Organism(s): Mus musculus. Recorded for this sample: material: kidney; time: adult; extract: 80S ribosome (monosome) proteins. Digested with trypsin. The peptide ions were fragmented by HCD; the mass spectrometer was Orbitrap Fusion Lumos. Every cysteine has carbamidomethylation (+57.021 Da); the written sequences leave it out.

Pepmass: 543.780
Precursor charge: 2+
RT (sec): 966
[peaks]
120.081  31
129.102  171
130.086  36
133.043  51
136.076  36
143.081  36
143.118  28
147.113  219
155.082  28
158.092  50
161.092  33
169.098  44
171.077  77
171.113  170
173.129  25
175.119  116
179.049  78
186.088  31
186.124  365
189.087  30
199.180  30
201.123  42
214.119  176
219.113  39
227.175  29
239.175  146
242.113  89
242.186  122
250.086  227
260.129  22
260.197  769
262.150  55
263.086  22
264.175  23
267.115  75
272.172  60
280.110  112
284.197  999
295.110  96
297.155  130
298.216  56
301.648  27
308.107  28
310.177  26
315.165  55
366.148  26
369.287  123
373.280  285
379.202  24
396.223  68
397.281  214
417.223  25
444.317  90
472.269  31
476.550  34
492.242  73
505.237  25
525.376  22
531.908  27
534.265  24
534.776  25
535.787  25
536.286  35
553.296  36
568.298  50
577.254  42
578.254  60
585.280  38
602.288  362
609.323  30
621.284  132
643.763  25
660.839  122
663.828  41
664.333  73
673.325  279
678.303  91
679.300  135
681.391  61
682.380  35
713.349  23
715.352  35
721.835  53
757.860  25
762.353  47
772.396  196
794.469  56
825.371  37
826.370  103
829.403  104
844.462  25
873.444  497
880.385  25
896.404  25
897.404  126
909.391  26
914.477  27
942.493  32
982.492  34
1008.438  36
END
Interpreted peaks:
175.12 → y1+ +R
505.24 → y5+
602.29 → y6+ +P
301.65 → y6++
673.33 → y7+ +A
772.40 → y8+ +V
873.44 → y9+ +T
214.12 → b2+ +NV
315.17 → b3+ +T
158.09 → y1-NH3+
297.16 → b3-H2O+
396.22 → b4-H2O+
186.12 → a2+
534.78 → parent-H2O++
242.11 → internal PGS
Shortlist:
#1 NVTVAPGSADR, 99%
Molecular formula: C44H75N15O17; Theoretical neutral mass: 1085.5465 Da; Intensity explained: 26%; Bond coverage: 6 of 10; Order taken from the database: N1-V2, G7-D10
Probably mixed in: STAFTCANGR/2 at m/z 542.74, with b2+ 189.09, y4+ 417.22, y5+ 577.25, y6+ 678.30, y7+ 825.37, y8+ 896.40